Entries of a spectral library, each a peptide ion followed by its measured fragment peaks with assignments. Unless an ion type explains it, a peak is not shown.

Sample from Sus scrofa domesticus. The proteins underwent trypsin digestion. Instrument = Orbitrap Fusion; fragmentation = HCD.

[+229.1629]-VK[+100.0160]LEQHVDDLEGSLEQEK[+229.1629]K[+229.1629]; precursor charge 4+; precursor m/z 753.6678
110.071: 87 = immonium H, 230.170: 96 = whole tag, 301.243: 9 = a1, 329.238: 13 = b1, 367.270: 9 = y2^2+, 376.275: 100 = y1, 487.309: 7 = y4-NH3^2+, 495.820: 16 = y4^2+, 532.800: 35 = b6^2+, 557.349: 22 = b2
582.334: 10 = b7^2+, 639.847: 15 = b8^2+, 660.400: 10 = y7^2+, 670.432: 20 = b3, 688.910: 44 = y8^2+, 697.360: 29 = b9^2+, 799.474: 46 = b4, 809.973: 26 = y10^2+, 867.486: 17 = y11^2+, 899.539: 11 = a5
916.491: 10 = y12-NH3^2+, 924.999: 67 = y12^2+, 927.532: 75 = b5, 974.533: 24 = y13^2+, 975.034: 32 = y13^2+ isotope
Confidence: 90%

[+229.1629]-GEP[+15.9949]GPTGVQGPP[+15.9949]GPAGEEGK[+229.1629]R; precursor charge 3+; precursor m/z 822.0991
175.118: 20 = y1, 230.170: 49 = whole tag, 256.129: 9 = internal-GPT, 268.128: 14 = internal-P[+15.9949]GP, 287.191: 17 = b1, 295.202: 30 = y3^2+, 359.723: 17 = y4^2+, 388.239: 49 = a2, 416.233: 97 = b2, 525.264: 11 = internal-P[+15.9949]GPTGV
529.281: 11 = b3, 536.802: 23 = y8^2+, 565.312: 12 = y9^2+, 586.302: 53 = b4, 589.397: 18 = y3, 621.834: 36 = y10^2+, 661.355: 12 = y11-H2O^2+, 661.848: 28 = y11-NH3^2+, 670.361: 100 = y11^2+, 683.689: 11 = y19^3+
698.871: 67 = y12^2+, 754.390: 35 = y13-NH3^2+, 762.899: 35 = y13^2+, 784.402: 28 = b6, 813.426: 10 = a7, 816.425: 43 = precursor-NH3^3+, 840.945: 11 = y15^2+, 841.424: 98 = b7, 904.500: 16 = y6, 912.496: 36 = a8
939.997: 15 = y17^2+, 940.492: 64 = b8, 1025.028: 62 = y19^2+, 1040.554: 9 = a9, 1068.547: 36 = b9, 1072.592: 25 = y8, 1125.569: 53 = b10, 1129.613: 21 = y9, 1242.656: 60 = y10, 1339.709: 31 = y11
1396.733: 14 = y12, 1397.741: 15 = y12 isotope
Confidence: 90%